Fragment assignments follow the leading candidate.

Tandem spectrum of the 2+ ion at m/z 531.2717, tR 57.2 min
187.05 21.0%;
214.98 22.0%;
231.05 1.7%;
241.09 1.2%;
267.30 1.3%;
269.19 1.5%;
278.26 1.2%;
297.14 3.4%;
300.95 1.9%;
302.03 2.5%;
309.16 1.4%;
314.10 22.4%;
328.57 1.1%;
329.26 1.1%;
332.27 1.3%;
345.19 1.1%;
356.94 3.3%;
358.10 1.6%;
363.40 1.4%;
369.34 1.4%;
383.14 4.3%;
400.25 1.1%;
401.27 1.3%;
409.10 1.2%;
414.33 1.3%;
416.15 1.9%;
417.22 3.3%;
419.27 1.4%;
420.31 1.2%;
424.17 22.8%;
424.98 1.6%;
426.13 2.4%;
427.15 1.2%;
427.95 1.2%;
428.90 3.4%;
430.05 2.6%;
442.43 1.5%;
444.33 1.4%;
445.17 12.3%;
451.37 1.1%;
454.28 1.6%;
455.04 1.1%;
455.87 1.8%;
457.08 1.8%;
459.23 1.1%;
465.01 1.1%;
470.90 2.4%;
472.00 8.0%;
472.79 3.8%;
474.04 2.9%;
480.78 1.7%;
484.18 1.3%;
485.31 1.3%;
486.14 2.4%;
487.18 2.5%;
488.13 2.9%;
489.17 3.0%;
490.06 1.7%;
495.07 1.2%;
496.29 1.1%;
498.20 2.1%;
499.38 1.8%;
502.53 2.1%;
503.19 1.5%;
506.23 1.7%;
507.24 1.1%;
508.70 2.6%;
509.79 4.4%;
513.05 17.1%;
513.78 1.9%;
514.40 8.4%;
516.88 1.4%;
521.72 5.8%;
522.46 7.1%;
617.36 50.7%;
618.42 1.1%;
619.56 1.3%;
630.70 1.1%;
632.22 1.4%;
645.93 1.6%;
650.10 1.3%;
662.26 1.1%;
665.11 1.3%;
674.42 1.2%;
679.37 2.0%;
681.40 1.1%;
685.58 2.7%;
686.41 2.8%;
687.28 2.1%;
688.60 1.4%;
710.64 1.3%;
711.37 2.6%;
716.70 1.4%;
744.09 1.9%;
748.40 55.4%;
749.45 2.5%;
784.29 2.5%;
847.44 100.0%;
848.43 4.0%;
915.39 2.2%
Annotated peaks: 617.36 -> y5; 748.40 -> y6 +M; 847.44 -> y7 +V; 424.17 -> y7²⁺; 214.98 -> b2 +DV; 314.10 -> b3 +V; 445.17 -> b4 +M; 784.29 -> b7 +PEI; 915.39 -> b8 +M; 297.14 -> b3-NH3; 187.05 -> a2; 417.22 -> a4; 618.42 -> y5+i; 749.45 -> y6+i; 848.43 -> y7+i
Possible peptides:
1. DVVMPEIMK	very high
Error: -0.8 ppm | Explained intensity: 63% | From protein: DNA-directed RNA polymerase subunit beta (rpoB, A0A1M5ZRY5) | Position in protein: 1046-1054 | Protein's organism: Butyrivibrio fibrisolvens | Observed mass: 1060.529 Da

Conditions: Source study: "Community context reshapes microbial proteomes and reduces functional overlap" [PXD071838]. Proteins were digested with trypsin. Method used for fragmentation: CID. Expect fragment mass errors of up to 0.5 m/z.